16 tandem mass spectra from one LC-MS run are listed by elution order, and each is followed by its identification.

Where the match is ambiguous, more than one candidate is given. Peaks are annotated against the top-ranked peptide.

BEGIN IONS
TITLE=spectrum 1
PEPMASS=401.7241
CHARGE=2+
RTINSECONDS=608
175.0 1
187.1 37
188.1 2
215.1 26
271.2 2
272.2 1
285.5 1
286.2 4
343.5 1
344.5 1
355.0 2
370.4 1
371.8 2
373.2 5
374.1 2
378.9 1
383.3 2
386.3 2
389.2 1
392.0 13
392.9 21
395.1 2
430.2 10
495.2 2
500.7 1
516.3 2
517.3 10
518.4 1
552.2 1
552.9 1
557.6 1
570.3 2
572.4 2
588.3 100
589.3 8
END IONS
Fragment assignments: 430.2 = y4 | 517.3 = y5 +S | 588.3 = y6 +A | 215.1 = b2 +TI | 286.2 = b3 +A | 373.2 = b4 +S | 570.3 = y6-H2O | 187.1 = a2 | 392.9 = precursor-H2O^2+ | 374.1 = b4 iso1 | 518.4 = y5 iso1 | 589.3 = y6 iso1
Peptide: TIASPSAR (99%)

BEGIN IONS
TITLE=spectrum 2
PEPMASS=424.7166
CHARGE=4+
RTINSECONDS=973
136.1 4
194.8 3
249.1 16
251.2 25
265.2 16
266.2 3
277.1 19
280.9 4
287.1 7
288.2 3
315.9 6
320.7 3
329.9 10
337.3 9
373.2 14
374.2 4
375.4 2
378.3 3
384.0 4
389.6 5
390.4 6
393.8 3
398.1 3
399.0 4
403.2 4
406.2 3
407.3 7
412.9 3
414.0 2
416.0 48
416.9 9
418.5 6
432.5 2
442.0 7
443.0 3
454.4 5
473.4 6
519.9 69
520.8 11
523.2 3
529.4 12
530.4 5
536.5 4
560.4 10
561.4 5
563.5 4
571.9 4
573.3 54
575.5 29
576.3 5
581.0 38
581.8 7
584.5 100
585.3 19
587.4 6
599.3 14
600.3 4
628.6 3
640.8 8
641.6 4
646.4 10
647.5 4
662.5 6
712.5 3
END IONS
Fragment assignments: 373.2 = y3 +PEK | 519.9 = y8^2+ | 584.5 = y9^2+ +E | 640.8 = y10^2+ +L | 416.0 = b4 | 529.4 = b5 +L | 265.2 = b5^2+ | 329.9 = b6^2+ +E | 581.0 = b10^2+ | 575.5 = y9-H2O^2+ | 136.1 = Y immonium | 374.2 = y3 iso1 | 416.9 = b4 iso1 | 530.4 = b5 iso1
Peptide: SRTALEMRTNYPEK (99%)

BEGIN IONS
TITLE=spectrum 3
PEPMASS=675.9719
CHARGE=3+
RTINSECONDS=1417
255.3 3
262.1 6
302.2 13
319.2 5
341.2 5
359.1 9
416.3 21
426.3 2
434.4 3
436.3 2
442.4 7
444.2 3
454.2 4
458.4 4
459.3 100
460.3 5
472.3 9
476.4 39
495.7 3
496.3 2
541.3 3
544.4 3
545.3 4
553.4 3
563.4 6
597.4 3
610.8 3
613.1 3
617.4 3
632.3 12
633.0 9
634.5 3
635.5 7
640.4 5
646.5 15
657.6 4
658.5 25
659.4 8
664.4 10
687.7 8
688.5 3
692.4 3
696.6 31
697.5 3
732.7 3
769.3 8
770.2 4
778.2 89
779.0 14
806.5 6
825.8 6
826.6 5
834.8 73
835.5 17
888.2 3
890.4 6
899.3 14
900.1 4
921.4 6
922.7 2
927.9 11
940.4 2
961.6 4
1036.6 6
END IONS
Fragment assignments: 434.4 = y4 | 563.4 = y5 +E | 692.4 = y6 +E | 806.5 = y7 +N | 921.4 = y8 +D | 1036.6 = y9 +D | 632.3 = y11^2+ +RA | 696.6 = y12^2+ +Q | 778.2 = y13^2+ +Y | 834.8 = y14^2+ +L | 899.3 = y15^2+ +E | 927.9 = y16^2+ +G | 359.1 = b4 | 472.3 = b5 +L | 553.4 = b10^2+ | 610.8 = b11^2+ +D | 341.2 = b4-H2O | 454.2 = b5-H2O | 617.4 = b6-H2O | 416.3 = y4-H2O or y11-H2O^3+
Peptide: DGGELYQRADDNEETVSK (99%)

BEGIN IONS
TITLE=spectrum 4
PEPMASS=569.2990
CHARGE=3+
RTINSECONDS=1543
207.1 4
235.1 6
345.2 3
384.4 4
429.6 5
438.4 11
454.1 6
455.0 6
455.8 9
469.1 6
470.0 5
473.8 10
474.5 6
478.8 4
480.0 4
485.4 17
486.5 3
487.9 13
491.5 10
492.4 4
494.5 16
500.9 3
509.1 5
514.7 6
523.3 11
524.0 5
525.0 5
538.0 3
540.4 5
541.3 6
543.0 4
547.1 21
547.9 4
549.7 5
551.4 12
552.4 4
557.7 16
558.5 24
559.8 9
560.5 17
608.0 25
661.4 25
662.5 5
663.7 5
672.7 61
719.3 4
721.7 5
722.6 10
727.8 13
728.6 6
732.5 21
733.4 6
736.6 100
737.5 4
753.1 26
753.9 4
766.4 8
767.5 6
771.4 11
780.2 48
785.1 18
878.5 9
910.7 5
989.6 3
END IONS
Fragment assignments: 661.4 = y6 | 732.5 = y7 +A | 494.5 = y9^2+ +RV | 558.5 = y10^2+ +Q | 608.0 = y11^2+ +V | 672.7 = y12^2+ +E | 736.6 = y13^2+ +Q | 491.5 = y13^3+ | 780.2 = y14^2+ +S | 235.1 = b2 +FS | 719.3 = b6 | 438.4 = b7^2+ +R | 487.9 = b8^2+ +V | 523.3 = b9^2+ +A | 345.2 = b3-H2O | 207.1 = a2 | 485.4 = y9-H2O^2+ or y13-H2O^3+ | 662.5 = y6 iso1 | 733.4 = y7 iso1
Peptide: FSQEVQRVASQDLAK (99%)

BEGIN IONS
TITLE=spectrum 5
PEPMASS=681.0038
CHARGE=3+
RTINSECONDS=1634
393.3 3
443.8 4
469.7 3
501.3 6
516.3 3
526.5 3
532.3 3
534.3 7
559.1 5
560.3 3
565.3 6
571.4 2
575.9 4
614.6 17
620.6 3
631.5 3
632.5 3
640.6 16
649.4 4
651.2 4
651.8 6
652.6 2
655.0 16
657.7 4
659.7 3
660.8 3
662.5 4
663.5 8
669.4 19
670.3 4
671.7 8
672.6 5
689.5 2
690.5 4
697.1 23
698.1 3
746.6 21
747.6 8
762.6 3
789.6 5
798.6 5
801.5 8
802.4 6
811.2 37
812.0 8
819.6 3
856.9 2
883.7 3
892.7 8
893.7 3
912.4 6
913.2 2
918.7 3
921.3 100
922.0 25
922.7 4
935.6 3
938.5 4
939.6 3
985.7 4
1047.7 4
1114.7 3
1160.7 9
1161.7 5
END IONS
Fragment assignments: 501.3 = y9^2+ | 640.6 = y11^2+ +YD | 697.1 = y12^2+ +L | 746.6 = y13^2+ +V | 811.2 = y14^2+ +E | 892.7 = y15^2+ +Y | 921.3 = y16^2+ +G | 614.6 = y16^3+ | 649.4 = b6
Peptide: AEGYEVLYDDRAERAGVK (99%)

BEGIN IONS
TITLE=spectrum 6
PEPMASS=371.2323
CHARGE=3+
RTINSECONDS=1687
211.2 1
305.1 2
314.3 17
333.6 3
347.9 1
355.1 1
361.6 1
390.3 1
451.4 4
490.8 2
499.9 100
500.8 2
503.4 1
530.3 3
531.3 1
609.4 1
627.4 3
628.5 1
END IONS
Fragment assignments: 451.4 = y8^2+ | 499.9 = y9^2+ +P | 333.6 = y9^3+ | 305.1 = b5^2+
Peptide: IPRIELSGVK (90%)

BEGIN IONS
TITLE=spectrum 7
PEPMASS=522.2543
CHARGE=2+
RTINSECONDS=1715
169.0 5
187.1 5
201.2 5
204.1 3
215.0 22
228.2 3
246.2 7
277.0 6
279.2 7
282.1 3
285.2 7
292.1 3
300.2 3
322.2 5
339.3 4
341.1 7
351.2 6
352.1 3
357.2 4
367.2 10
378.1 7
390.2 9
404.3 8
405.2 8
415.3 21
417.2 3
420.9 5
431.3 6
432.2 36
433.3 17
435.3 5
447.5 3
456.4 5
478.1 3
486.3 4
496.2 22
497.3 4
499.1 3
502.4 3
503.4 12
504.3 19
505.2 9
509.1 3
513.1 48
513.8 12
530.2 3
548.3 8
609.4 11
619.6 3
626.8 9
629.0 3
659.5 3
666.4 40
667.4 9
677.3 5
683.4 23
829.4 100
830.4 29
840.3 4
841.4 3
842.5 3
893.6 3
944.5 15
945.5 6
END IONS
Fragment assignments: 204.1 = y2 +GK | 367.2 = y3 +Y | 496.2 = y4 +E | 609.4 = y5 +L | 666.4 = y6 +G | 829.4 = y7 +Y | 415.3 = y7^2+ | 944.5 = y8 +D | 215.0 = b2 +VD | 378.1 = b3 +Y | 435.3 = b4 +G | 548.3 = b5 +L | 677.3 = b6 +E | 840.3 = b7 +Y | 478.1 = y4-H2O | 417.2 = b4-H2O | 530.2 = b5-H2O | 513.1 = precursor-H2O^2+ | 497.3 = y4 iso1 | 667.4 = y6 iso1 | 830.4 = y7 iso1 | 945.5 = y8 iso1
Peptide: VDYGLEYGK (99%)

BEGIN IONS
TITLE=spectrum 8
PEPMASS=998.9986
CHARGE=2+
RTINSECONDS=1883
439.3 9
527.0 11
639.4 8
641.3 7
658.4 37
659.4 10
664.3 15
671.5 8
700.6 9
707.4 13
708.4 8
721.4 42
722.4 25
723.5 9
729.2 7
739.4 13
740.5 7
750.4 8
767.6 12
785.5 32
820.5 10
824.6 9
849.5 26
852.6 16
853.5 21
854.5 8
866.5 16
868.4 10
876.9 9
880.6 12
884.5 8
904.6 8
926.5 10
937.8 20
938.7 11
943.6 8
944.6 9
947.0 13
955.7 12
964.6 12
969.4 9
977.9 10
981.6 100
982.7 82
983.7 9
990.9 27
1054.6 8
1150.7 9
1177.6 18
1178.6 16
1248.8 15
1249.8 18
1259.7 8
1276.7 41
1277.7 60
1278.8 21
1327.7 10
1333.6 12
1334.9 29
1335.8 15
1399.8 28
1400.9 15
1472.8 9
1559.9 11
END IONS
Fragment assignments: 439.3 = y3 +YEK | 664.3 = y5 +PQ | 721.4 = y6 +G | 820.5 = y7 +V | 1054.6 = y9 +SF | 671.5 = b6 | 943.6 = b9 +TGN | 1177.6 = b11 +SF | 1276.7 = b12 +V | 1333.6 = b13 +G | 926.5 = b9-NH3 | 1259.7 = b12-NH3 | 722.4 = y6 iso1 | 1178.6 = b11 iso1
Peptide: NMRLGVTGNSFVGPQYEK (90%)

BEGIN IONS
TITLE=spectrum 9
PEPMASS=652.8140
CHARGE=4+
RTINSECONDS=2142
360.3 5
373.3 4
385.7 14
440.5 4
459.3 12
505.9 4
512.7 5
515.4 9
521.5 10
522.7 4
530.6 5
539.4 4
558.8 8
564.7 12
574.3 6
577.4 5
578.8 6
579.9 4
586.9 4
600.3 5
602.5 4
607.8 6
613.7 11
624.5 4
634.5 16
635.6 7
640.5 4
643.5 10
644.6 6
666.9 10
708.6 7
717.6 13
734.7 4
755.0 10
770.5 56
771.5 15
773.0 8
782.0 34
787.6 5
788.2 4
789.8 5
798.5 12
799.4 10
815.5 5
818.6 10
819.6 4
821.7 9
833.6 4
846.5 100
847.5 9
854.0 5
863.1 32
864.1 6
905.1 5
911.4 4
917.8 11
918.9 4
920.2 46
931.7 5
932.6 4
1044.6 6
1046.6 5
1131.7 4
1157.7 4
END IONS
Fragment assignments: 770.5 = y7 | 385.7 = y7^2+ | 917.8 = y8 +F | 459.3 = y8^2+ | 1046.6 = y9 +E | 666.9 = b11^2+ | 717.6 = b12^2+ +T | 782.0 = b13^2+ +E | 846.5 = b14^2+ +E | 920.2 = b15^2+ +F | 613.7 = b15^3+ | 1131.7 = b19^2+ | 755.0 = b19^3+ | 821.7 = b21^3+ +VT | 1157.7 = y10-H2O | 564.7 = b14^3+ or b9-H2O^2+ | 771.5 = y7 iso1 | 918.9 = y8 iso1
Peptide: HYYPHGVEYGETEEFPVQVVTK (99%)

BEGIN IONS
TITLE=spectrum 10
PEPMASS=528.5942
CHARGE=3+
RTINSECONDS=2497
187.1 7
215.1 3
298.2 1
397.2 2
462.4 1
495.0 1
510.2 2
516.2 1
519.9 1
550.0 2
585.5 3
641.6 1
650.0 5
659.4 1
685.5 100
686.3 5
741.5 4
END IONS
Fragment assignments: 585.5 = y10^2+ | 650.0 = y11^2+ +E | 685.5 = y12^2+ +A | 215.1 = b2 +TI | 187.1 = a2
Peptide: TIAEAFDRAFEADK (90%)

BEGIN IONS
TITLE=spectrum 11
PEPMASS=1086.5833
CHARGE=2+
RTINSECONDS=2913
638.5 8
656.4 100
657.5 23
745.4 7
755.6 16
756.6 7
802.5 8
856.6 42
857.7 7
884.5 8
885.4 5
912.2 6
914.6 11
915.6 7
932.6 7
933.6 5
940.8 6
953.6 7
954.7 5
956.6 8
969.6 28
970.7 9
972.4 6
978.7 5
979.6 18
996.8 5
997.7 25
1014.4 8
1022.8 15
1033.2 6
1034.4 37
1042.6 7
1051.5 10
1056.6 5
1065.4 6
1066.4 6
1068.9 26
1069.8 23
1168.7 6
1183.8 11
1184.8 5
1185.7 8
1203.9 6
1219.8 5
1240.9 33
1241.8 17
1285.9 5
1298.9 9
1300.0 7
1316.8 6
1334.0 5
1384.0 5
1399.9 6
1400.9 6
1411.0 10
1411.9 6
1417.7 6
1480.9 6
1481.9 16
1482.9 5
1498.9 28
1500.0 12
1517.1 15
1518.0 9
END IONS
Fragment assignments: 656.4 = y8 | 755.6 = y9 +V | 856.6 = y10 +T | 969.6 = y11 +L | 1183.8 = y13 +TL | 1240.9 = y14 +G | 1411.0 = y16 +GI | 1022.8 = y21^2+ | 932.6 = b8 | 1316.8 = b12 | 1417.7 = b13 +T | 638.5 = y8-H2O | 745.4 = b6-NH3 | 802.5 = b7-NH3 | 914.6 = b8-H2O | 972.4 = b9-NH3 | 1185.7 = b11-H2O | 1399.9 = b13-H2O | 1498.9 = b14-H2O | 657.5 = y8 iso1 | 756.6 = y9 iso1 | 857.7 = y10 iso1 | 933.6 = b8 iso1 | 970.7 = y11 iso1 | 1184.8 = y13 iso1 | 1241.8 = y14 iso1 | 1411.9 = y16 iso1 | 1500.0 = b14-H2O iso1
Peptide: QTFEQQGIGTLLTVPGAAGGVK (90%)

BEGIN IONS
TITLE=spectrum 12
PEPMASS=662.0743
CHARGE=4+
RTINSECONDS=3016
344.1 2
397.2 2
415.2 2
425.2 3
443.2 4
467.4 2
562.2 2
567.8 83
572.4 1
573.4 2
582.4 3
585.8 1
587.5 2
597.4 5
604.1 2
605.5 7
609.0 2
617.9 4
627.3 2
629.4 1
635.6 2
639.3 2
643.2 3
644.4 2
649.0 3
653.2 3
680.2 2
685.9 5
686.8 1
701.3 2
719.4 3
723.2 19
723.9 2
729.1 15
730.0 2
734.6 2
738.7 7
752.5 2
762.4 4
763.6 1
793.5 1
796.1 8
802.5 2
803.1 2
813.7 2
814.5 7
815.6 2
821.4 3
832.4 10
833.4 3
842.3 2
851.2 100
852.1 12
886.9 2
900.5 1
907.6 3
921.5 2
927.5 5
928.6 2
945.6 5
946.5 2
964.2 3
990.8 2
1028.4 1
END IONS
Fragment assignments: 738.7 = y12^2+ | 851.2 = y15^2+ +PGA | 567.8 = y15^3+ | 907.6 = y16^2+ +L | 964.2 = y17^2+ +L | 729.1 = y19^3+ +EE | 719.4 = b6 | 832.4 = b7 +L | 945.6 = b8 +L | 723.2 = y19-H2O^3+ | 443.2 = b4-H2O | 814.5 = b7-H2O | 927.5 = b8-H2O | 796.1 = y21^3+ or b21^3+ | 815.6 = b7-H2O iso1 | 833.4 = b7 iso1 | 928.6 = b8-H2O iso1 | 946.5 = b8 iso1
Peptide: EMTVEELLPGAFSSEDLHDERKL (90%)

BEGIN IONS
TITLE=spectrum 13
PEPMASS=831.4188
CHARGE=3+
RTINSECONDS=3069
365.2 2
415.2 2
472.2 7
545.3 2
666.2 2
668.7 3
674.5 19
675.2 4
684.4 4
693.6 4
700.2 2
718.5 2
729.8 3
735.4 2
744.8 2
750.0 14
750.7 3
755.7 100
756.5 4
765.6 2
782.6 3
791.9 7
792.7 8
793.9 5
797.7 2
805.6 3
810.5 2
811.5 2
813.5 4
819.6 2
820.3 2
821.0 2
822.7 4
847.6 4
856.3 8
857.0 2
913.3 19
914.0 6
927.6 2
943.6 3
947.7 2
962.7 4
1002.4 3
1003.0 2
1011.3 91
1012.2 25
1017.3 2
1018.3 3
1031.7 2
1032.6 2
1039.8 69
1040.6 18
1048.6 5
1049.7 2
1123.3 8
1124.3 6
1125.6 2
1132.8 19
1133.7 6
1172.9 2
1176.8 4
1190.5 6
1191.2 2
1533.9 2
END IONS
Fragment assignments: 791.9 = y13^2+ | 913.3 = y15^2+ +NQ | 962.7 = y16^2+ +V | 1011.3 = y17^2+ +P | 674.5 = y17^3+ | 1039.8 = y18^2+ +G | 693.6 = y18^3+ | 1132.8 = y19^2+ +W | 755.7 = y19^3+ | 793.9 = y20^3+ +D | 415.2 = b3 +IDW | 472.2 = b4 +G | 782.6 = b7 +PVN | 1123.3 = b19^2+
Peptide: IDWGPVNQPISEEAFERLYTK (90%)

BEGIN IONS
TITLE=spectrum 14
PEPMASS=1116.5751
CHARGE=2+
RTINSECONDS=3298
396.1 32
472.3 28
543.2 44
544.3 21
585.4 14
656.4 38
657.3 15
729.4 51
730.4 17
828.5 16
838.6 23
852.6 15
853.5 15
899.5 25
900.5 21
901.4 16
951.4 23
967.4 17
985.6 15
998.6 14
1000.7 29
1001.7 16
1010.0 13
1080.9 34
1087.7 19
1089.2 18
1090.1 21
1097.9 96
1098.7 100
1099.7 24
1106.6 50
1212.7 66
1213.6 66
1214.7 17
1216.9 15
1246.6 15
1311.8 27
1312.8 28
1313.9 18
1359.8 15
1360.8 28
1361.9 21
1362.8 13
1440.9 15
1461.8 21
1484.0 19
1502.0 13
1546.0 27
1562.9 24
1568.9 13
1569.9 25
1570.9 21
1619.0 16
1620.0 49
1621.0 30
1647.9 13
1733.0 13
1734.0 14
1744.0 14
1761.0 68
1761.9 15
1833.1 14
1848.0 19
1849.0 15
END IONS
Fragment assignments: 472.3 = y4 | 585.4 = y5 +I | 1087.7 = y9 | 1216.9 = y10 +E | 1546.0 = y13 +ETV | 1647.9 = b15 | 1761.0 = b16 +I | 899.5 = b9-H2O | 998.6 = b10-H2O | 1744.0 = b16-NH3 | 1761.9 = b16 iso1
Peptide: GGKDETVETVENFLQIPIDK (90%)

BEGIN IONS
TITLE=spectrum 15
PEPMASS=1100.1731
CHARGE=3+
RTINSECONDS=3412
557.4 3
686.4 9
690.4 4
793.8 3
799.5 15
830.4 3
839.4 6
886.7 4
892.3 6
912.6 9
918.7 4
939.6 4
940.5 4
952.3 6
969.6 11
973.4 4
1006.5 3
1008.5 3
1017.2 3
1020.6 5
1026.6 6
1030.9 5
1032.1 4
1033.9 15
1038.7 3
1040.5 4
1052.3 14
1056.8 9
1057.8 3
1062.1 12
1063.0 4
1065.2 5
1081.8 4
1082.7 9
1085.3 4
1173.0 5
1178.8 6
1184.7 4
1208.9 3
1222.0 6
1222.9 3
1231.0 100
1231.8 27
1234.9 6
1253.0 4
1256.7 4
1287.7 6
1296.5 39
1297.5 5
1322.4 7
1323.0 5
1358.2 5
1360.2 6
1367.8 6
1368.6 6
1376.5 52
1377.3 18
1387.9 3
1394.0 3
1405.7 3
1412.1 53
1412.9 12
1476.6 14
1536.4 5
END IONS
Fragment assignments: 939.6 = y10 | 886.7 = y17^2+ | 1008.5 = y19^2+ +LM | 1052.3 = y20^2+ +S | 1231.0 = y23^2+ +PIF | 1296.5 = y24^2+ +M | 1376.5 = y25^2+ +C(+57.02) | 1412.1 = y26^2+ +A | 1476.6 = y27^2+ +E | 1033.9 = y28^3+ +F | 839.4 = b7
Peptide: EAFEAC(+57.02)MPIFSLMGENIQYQGPAGSGQHTK (90%)

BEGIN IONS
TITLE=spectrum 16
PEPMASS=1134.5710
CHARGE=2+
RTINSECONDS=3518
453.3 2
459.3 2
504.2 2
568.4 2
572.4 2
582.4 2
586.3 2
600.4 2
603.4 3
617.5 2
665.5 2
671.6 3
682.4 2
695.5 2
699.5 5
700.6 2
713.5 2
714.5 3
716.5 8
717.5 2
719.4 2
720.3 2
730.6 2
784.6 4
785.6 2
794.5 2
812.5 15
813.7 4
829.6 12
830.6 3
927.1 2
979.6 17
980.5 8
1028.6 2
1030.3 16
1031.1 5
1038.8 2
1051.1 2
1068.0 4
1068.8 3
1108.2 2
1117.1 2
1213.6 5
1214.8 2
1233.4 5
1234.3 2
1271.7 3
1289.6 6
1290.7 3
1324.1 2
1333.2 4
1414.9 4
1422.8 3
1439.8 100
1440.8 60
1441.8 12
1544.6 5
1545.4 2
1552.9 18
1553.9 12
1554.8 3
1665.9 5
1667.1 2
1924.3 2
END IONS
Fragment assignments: 719.4 = y6 | 979.6 = y8 +PY | 1213.6 = y10 +SF | 1439.8 = y12 +PE | 1552.9 = y13 +L | 1665.9 = y14 +I | 603.4 = b5 | 716.5 = b6 +I | 829.6 = b7 +L | 1289.6 = b11 | 1422.8 = y12-NH3 | 586.3 = b5-NH3 | 699.5 = b6-NH3 | 812.5 = b7-NH3 | 1271.7 = b11-H2O | 700.6 = b6-NH3 iso1 | 717.5 = b6 iso1 | 813.7 = b7-NH3 iso1 | 830.6 = b7 iso1 | 980.5 = y8 iso1 | 1214.8 = y10 iso1 | 1290.7 = b11 iso1 | 1440.8 = y12 iso1 | 1553.9 = y13 iso1 | 1667.1 = y14 iso1
Peptide: LVFNEILPESFPYMNEPTK (99%)

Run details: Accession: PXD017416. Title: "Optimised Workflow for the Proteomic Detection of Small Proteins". Material from Bacillus subtilis subsp. subtilis str. 168 was analysed. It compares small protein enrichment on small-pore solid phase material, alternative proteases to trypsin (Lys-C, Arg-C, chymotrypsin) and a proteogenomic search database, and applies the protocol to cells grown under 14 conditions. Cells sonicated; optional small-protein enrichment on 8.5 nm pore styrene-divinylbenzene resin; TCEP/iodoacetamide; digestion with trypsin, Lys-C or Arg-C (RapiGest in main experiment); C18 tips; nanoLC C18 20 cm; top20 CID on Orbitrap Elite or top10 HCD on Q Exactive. Sample conditions: strain: 168 trp+; material: cells (intracellular proteins); extract: Lys-C digest; method: LTQ Orbitrap Elite, CID. Protein digestion was performed with trypsin. Fragmentation | CID. Fragments were measured at unit resolution, so match them within 0.5 m/z.